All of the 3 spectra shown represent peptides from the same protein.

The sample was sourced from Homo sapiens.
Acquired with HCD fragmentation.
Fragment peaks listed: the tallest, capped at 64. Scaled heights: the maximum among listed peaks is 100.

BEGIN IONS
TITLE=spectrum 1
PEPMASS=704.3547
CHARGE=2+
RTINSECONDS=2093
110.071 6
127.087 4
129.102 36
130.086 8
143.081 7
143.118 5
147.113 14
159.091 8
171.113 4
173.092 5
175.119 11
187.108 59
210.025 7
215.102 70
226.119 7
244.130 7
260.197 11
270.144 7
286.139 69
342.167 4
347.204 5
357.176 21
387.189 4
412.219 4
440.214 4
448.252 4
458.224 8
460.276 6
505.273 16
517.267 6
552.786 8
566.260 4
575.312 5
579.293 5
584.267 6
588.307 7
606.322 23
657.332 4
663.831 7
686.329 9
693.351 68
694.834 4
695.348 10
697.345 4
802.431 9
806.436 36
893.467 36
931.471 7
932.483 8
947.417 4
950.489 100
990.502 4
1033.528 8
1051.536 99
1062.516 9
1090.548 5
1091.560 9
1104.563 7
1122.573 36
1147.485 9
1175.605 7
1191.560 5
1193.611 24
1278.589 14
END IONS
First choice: DVAATGSLSTGTATR
Match probability: 99%
Fragment annotation: AA internal at 143.081, VA-CO internal at 143.118, VA internal at 171.113, AT internal at 173.092, y1 at 175.119, a2 at 187.108, b2 at 215.102, AAT-H2O internal at 226.119, AAT internal at 244.130, b3 at 286.139, y3 at 347.204, b4 at 357.176, b5-H2O at 440.214, y4 at 448.252, b5 at 458.224, y5 at 505.273, y11-H2O 2+ at 517.267, y12-H2O 2+ at 552.786, b7-H2O at 584.267, y6-H2O at 588.307, y6 at 606.322, y7 at 693.351, parent-H2O 2+ at 695.348, b8-H2O at 697.345, y8 at 806.436, y9 at 893.467, y10-H2O at 932.483, y10 at 950.489, y11-H2O at 1033.528, y11 at 1051.536, y12-H2O at 1104.563, y12 at 1122.573, y13-H2O at 1175.605, y13 at 1193.611
Another precursor seems to contribute: KSEMEVQDAELK, charge 2, m/z 703.85; its peaks: y1 at 147.113, y2 at 260.197, y4 at 460.276, y7 at 802.431, y8 at 931.471, b8 at 947.417, y9 at 1062.516, b10 at 1147.485, y10 at 1191.560, y11 at 1278.589

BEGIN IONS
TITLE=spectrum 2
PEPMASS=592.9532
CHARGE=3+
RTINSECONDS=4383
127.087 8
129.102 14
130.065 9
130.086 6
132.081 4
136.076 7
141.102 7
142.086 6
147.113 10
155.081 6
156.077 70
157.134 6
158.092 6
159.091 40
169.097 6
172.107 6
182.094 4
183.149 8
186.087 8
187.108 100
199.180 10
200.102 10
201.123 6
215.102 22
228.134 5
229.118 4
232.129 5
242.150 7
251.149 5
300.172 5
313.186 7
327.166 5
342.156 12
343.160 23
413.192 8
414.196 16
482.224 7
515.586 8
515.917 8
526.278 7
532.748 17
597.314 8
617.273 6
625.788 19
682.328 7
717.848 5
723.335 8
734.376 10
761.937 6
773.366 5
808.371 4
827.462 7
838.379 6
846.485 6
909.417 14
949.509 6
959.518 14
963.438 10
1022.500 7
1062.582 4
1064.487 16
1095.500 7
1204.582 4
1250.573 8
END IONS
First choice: DVQALWTNDHALAWH
Match probability: 99%
Fragment annotation: y1 at 156.077, immonium W at 159.091, QA-CO internal at 172.107, a2 at 187.108, QA internal at 200.102, b2 at 215.102, VQ internal at 228.134, LW internal at 300.172, QAL internal at 313.186, y2 at 342.156, b3 at 343.160, y3 at 413.192, b4 at 414.196, y8 2+ at 482.224, y4 at 526.278, y9 2+ at 532.748, y5 at 597.314, y10-NH3 2+ at 617.273, y10 2+ at 625.788, y11 2+ at 682.328, y12 2+ at 717.848, y6 at 734.376, y13-NH3 2+ at 773.366, y8 at 963.438, y9 at 1064.487, y10 at 1250.573

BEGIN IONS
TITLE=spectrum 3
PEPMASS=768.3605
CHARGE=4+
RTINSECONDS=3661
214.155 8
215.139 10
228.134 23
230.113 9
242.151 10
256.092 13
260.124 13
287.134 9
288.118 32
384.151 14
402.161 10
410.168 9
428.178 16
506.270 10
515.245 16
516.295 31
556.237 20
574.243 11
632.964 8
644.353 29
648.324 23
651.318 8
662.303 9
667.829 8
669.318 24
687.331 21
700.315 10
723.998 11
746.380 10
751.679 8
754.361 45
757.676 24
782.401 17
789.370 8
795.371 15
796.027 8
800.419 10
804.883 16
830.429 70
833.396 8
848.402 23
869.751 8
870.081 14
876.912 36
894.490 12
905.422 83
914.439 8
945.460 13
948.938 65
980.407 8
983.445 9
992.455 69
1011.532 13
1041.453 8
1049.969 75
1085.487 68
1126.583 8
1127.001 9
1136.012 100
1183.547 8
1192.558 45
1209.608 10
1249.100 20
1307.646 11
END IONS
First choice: TADGTQLLTADSSGGSTPDRGHDWGAPPFR
Match probability: 99%
Fragment annotation: QL-CO internal at 214.155, LT internal at 215.139, TQ internal at 230.113, QL internal at 242.151, a3 at 260.124, GTQ internal at 287.134, b3 at 288.118, DGTQ internal at 402.161, b5-H2O at 428.178, y4 at 516.295, b6-H2O at 556.237, b6 at 574.243, y18 3+ at 632.964, y6 at 644.353, y11 2+ at 648.324, b7-H2O at 669.318, b7 at 687.331, y20 3+ at 700.315, y21 3+ at 723.998, y13 2+ at 754.361, y22 3+ at 757.676, b8-H2O at 782.401, y23 3+ at 795.371, b8 at 800.419, y14 2+ at 804.883, y7 at 830.429, y15 2+ at 848.402, y16 2+ at 876.912, y17 2+ at 905.422, y8 at 945.460, y18 2+ at 948.938, y19-H2O 2+ at 983.445, y19 2+ at 992.455, y20-NH3 2+ at 1041.453, y20 2+ at 1049.969, y21 2+ at 1085.487, y22-H2O 2+ at 1127.001, y22 2+ at 1136.012, y23-H2O 2+ at 1183.547, y23 2+ at 1192.558, y24 2+ at 1249.100

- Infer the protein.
  Sushi domain-containing protein 2 (SUSD2, Q9UGT4).

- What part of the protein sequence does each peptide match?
  DVQALWTNDHALAWH (262-276), TADGTQLLTADSSGGSTPDRGHDWGAPPFR (369-398), DVAATGSLSTGTATR (692-706).

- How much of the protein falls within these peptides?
  Coverage = 60/822 residues = 7%.